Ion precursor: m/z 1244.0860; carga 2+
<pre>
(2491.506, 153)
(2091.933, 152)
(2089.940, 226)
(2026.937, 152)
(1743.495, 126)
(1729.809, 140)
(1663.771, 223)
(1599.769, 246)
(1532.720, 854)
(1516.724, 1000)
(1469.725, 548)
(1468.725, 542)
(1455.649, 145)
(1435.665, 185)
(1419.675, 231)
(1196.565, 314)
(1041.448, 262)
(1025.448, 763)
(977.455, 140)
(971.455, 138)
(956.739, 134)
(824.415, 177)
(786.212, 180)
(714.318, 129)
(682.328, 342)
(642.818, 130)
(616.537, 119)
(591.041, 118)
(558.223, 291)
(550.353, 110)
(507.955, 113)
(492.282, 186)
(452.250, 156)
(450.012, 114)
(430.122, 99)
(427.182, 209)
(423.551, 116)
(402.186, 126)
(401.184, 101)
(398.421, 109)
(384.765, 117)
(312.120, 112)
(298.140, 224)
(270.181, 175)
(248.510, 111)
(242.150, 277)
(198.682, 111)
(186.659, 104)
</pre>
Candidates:
1. GVIQPAEEM(+15.99)PPPTVPMDYSWAR: probable, 90%
PTMs: oxidation on M9; Chemical formula: C111H167N27O34S2; Neutral mass: 2486.157 Da; Order not fixed by the main ion series: G1-I3, P5-E8, P11-V14, P15-D17, Y18-R22
Assignments: {"1516.724": "y13", "1025.448": "y8", "682.328": "y5", "1599.769": "y14-64", "1419.675": "y12", "2089.940": "y18", "298.140": "internal PAE", "1663.771": "y14", "427.182": "internal PAEE", "492.282": "internal PPPTV", "824.415": "b8", "270.181": "b3", "971.455": "b9"}

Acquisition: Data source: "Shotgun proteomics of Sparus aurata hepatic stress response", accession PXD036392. Organism(s): Sparus aurata. For digestion, trypsin was used. Tandem mass spectra were obtained on Q Exactive.